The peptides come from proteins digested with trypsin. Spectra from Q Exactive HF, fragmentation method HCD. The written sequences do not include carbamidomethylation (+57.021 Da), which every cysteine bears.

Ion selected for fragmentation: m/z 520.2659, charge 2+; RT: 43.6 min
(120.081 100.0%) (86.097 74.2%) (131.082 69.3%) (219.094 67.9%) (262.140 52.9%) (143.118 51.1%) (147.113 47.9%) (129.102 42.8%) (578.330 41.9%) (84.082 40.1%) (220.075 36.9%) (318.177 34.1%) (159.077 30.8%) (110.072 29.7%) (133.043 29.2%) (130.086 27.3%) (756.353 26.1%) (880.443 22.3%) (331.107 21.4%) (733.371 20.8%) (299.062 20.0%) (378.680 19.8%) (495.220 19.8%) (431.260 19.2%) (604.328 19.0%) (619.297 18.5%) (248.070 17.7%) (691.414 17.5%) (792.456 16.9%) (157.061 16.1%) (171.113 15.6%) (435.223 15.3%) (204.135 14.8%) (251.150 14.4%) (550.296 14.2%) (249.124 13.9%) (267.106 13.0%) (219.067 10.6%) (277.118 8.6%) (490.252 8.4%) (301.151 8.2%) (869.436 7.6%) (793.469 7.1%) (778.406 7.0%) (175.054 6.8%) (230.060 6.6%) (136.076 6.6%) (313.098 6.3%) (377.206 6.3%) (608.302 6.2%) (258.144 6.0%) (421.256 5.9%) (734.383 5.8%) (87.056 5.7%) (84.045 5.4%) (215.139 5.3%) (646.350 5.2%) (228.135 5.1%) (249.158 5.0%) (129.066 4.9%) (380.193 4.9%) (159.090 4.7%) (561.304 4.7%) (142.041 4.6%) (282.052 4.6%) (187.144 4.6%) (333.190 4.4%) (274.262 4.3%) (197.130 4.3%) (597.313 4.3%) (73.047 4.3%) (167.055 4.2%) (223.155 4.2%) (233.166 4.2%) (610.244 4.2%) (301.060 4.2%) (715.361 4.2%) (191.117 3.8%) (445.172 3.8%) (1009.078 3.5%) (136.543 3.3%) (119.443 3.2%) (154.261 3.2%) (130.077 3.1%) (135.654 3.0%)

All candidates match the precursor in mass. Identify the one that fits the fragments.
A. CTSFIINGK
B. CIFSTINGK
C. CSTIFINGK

Choice C, CSTIFINGK. How many b and y ions match? 5 for A, 4 for B and 8 for C.

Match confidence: secure, 99%
Peak identities: 147.113 = y1 +K, 204.135 = y2 +G, 318.177 = y3 +N, 431.260 = y4 +I, 578.330 = y5 +F, 691.414 = y6 +I, 792.456 = y7 +T, 248.070 = b2 +CS, 129.102 = y1-H2O, 130.086 = y1-NH3, 301.151 = y3-NH3, 561.304 = y5-NH3, 230.060 = b2-H2O, 331.107 = b3-H2O, 133.043 = a1, 220.075 = a2, 84.082 = K-NH3 immonium, 86.097 = L/I immonium, 87.056 = N immonium, 120.081 = F immonium
Another precursor seems to contribute: GILHELDDK (2+), giving 171.113 = b2, 262.140 = y2, 421.256 = b4, 490.252 = y4, 550.296 = b5, 619.297 = y5, 756.353 = y6, 778.406 = b7, 869.436 = y7